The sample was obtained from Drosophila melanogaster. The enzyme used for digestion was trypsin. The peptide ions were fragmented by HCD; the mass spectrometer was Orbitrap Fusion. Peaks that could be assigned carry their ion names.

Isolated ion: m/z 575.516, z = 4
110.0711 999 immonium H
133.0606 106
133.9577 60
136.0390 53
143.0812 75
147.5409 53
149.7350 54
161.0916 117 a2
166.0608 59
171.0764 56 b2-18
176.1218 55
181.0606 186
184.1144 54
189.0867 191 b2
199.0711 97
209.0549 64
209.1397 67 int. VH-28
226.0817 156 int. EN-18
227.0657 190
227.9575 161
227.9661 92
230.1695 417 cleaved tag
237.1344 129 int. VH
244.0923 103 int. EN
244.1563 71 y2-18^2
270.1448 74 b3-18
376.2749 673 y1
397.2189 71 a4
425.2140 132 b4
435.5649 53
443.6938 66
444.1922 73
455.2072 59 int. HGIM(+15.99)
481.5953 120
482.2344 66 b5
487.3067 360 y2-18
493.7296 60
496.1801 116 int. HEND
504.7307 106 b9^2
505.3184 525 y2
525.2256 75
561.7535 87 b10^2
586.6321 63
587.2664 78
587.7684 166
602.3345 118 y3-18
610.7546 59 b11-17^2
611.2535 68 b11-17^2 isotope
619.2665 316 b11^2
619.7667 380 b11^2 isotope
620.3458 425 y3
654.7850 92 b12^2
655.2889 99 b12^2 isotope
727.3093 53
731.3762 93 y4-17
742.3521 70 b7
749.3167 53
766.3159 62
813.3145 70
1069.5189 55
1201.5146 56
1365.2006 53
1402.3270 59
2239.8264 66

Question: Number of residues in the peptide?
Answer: It has 18 residues.

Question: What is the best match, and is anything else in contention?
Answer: STVHGIM(+15.99)HENDAQDQDEK(+229.16) (very high)

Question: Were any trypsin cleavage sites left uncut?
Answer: None present.